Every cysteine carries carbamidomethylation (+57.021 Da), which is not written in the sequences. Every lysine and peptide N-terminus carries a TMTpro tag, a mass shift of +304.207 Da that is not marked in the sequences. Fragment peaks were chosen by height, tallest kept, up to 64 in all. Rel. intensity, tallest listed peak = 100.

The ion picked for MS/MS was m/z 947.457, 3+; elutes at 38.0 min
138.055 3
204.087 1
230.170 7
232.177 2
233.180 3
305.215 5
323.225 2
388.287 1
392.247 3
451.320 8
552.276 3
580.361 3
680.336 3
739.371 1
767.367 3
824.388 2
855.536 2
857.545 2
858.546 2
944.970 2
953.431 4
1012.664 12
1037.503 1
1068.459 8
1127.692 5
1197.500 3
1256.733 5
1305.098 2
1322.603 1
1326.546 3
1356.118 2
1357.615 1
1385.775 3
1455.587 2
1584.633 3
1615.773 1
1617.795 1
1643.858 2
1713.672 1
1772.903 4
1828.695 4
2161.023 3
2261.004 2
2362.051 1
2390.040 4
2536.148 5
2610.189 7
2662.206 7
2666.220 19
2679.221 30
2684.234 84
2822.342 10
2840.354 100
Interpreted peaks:
451.320 y1+ +K
580.361 y2+ +E
1012.664 y3+ +K
1127.692 y4+ +D
1256.733 y5+ +E
1385.775 y6+ +E
1643.858 y8+ +EE
1772.903 y9+ +E
1037.503 y12++ +GED
2161.023 y13+ +S
392.247 b1+ +S
552.276 b2+ +C
680.336 b3+ +Q
767.367 b4+ +S
824.388 b5+ +G
953.431 b6+ +E
1068.459 b7+ +D
1197.500 b8+ +E
1326.546 b9+ +E
1455.587 b10+ +E
1584.633 b11+ +E
1713.672 b12+ +E
1828.695 b13+ +D
2261.004 b14+ +K
2390.040 b15+ +E
739.371 a4+
2362.051 a15+
2840.354 prec+
305.215 cleaved tag
Proposed sequence: SCQSGEDEEEEEDKEK
Confidence: 0.99
PTMs: only the fixed ones

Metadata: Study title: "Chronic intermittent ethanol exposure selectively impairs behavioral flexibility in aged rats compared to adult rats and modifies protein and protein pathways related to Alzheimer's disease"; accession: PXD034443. The sample comes from Rattus norvegicus. Sample details: material: hippocampus; time: young adult (8 weeks old at start); tmt mix: ethanol gavage and water gavage rats; fraction: 7. The proteins were cleaved with trypsin. Source instrument: Q Exactive HF.